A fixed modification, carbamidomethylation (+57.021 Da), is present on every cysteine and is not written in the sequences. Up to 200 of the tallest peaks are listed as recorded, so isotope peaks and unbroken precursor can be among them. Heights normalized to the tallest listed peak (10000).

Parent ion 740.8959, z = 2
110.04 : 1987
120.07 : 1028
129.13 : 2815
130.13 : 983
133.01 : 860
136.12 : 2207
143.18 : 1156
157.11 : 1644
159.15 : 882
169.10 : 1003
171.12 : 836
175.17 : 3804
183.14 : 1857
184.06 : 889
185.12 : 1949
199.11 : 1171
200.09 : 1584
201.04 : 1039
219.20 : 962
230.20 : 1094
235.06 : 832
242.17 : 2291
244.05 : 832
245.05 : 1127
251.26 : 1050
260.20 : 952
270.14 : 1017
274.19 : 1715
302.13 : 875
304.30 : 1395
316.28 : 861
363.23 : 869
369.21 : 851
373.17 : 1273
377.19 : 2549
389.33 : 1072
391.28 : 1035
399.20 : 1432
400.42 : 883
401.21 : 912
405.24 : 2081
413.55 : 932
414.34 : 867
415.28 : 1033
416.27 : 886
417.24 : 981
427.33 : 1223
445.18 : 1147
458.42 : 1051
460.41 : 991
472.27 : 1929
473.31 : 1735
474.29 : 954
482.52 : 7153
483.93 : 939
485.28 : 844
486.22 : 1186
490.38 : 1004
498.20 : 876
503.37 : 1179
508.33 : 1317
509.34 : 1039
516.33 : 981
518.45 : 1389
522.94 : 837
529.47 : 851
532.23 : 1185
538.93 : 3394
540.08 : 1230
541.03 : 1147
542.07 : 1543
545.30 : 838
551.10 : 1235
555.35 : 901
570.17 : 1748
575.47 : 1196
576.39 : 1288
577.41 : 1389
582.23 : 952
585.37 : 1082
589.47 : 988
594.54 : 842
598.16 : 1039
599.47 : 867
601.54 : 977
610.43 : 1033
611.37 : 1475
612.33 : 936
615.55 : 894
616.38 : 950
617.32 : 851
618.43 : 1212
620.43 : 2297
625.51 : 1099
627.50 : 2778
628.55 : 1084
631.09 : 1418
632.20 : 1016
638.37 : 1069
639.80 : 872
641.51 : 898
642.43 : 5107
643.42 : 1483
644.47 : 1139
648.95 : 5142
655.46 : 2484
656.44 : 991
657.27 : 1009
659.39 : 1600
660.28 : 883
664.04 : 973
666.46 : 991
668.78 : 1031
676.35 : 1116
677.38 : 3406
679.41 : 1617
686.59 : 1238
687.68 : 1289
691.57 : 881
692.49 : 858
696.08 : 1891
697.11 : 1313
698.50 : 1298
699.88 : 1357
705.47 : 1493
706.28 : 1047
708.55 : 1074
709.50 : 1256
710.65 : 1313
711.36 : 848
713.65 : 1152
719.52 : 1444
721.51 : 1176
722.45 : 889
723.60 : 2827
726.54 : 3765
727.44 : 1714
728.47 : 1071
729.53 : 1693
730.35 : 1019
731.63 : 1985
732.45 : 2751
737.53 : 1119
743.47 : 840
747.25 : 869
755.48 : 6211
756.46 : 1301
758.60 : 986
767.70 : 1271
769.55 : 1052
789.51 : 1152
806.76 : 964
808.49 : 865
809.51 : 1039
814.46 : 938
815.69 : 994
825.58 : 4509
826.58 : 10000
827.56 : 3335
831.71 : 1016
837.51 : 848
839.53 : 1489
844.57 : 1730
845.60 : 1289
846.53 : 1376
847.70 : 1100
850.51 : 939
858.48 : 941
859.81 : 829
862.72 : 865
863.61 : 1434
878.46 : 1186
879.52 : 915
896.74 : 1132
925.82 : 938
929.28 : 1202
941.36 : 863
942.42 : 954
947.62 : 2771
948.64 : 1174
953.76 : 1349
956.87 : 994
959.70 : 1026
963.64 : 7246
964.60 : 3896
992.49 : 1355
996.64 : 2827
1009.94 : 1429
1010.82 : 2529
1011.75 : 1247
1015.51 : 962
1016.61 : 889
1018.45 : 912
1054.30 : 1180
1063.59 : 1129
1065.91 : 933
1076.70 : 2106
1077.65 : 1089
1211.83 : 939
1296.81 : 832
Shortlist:
1) ALGYLHALGICHR (0.99)
Mods: only the fixed ones; Theoretical neutral mass: 1479.7769 Da; Precursor mass error: +0.2 ppm; Explained intensity: 28%; Cleavages seen: 10 of 12; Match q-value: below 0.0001; Protein's organism: Toxoplasma gondii; Observed mass: 1479.777 Da
Annotation: y1 +R (175.17) | y3 +CH (472.27) | y4 +I (585.37) | y5 +G (642.43) | y6 +L (755.48) | y7 +A (826.58) | y8 +H (963.64) | y8 2+ (482.52) | y9 +L (1076.70) | y9 2+ (538.93) | y11 +GY (1296.81) | y11 2+ (648.95) | b3 +ALG (242.17) | b4 +Y (405.24) | b5 +L (518.45) | b6 +H (655.46) | b7 +A (726.54) | b8 +L (839.53) | a5 (490.38) | Imm-Y (136.12) | y5 isotope (643.42) | b6 isotope (656.44) | b7 isotope (727.44) | y6 isotope (756.46) | y7 isotope (827.56) | y8 isotope (964.60) | y9 isotope (1077.65)

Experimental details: The sample material stems from Toxoplasma gondii. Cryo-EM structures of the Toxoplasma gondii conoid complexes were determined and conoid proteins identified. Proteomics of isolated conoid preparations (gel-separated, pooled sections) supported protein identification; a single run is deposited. The protease here was trypsin. The experiment used Orbitrap Eclipse as its mass spectrometer. Fragment tolerance: 0.5 m/z.